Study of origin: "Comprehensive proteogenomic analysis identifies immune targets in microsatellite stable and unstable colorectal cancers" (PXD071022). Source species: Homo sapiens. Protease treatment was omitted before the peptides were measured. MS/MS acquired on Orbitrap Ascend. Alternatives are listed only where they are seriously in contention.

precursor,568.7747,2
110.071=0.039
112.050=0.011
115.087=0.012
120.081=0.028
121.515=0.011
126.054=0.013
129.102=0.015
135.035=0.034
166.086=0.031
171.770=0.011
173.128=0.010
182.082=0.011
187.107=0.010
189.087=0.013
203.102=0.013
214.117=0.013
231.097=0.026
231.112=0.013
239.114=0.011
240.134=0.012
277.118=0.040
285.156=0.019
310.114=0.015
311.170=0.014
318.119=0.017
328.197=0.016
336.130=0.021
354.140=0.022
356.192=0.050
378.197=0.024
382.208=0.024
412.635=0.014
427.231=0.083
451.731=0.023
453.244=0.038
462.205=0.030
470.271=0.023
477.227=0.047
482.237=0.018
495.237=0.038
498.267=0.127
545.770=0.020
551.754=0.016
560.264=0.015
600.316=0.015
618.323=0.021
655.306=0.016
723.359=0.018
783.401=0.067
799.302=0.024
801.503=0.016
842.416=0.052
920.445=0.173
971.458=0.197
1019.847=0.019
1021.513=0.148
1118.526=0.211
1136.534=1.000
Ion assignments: 166.086 is y1, 655.306 is y5, 783.401 is y6, 1021.513 is y8, 354.140 is b3, 482.237 is b4, 842.416 is b7, 971.458 is b8, 277.118 is y2-H2O, 451.731 is y7-H2O++, 336.130 is b3-H2O, 723.359 is b6-H2O, 477.227 is b8-H2O++, 189.087 is a2, 560.264 is parent-NH3++, 1136.534 is parent, 110.071 is imm. H, 120.081 is imm. F
Putative IDs: {"DTHKKMTEF": 0.99}
Error: +1.5 ppm
Bond coverage: 5 of 8
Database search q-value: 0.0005
Organism: Homo sapiens
Neutral mass: 1135.535 Da
Residues the ladder does not order: T2-H3, K5-T7